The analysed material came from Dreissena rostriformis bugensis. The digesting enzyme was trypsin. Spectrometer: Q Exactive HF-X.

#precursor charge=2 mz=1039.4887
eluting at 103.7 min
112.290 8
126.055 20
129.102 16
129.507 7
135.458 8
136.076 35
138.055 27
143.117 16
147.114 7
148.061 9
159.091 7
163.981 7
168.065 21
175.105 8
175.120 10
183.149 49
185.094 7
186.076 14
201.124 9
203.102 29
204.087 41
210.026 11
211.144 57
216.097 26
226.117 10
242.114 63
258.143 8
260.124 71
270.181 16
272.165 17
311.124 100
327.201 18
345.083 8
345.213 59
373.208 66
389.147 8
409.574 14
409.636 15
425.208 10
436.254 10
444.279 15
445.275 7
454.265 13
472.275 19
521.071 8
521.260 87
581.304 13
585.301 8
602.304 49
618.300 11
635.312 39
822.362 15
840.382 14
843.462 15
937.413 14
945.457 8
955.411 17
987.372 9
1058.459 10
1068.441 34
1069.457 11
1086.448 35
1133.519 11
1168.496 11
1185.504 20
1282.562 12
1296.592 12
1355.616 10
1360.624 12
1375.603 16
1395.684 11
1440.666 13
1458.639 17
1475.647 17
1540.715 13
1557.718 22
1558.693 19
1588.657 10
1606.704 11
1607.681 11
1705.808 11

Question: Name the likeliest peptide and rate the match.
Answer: TTGIVMDSGDGVSHTVPIYE, secure, 99%

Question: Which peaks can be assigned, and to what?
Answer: 136.076 [imm Y]; 148.061 [y1]; 175.105 [a2]; 185.094 [b2-H2O]; 203.102 [b2]; 242.114 [b3-H2O]; 260.124 [b3]; 270.181 [int GIV]; 311.124 [y2]; 345.213 [a4]; 373.208 [b4]; 444.279 [a5]; 454.265 [b5-H2O]; 472.275 [b5]; 521.260 [y4]; 585.301 [b6-H2O]; 945.457 [y8]; 1133.519 [b12]; 1360.624 [y13]; 1458.639 [b15]; 1475.647 [y14]; 1557.718 [b16]; 1606.704 [y15]

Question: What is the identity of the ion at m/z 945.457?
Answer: Peak at m/z 945.457, assigned y8: the last 8 residues (SHTVPIYE), charge 1+.

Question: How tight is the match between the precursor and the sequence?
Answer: From the calculated m/z, 1039.4910, an error of -2.2 ppm follows.

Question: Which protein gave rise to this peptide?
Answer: Uncharacterized protein (DPMN_090898, A0A9D4L125, Dreissena polymorpha), residues 161 to 180 (shared; other genes: 4).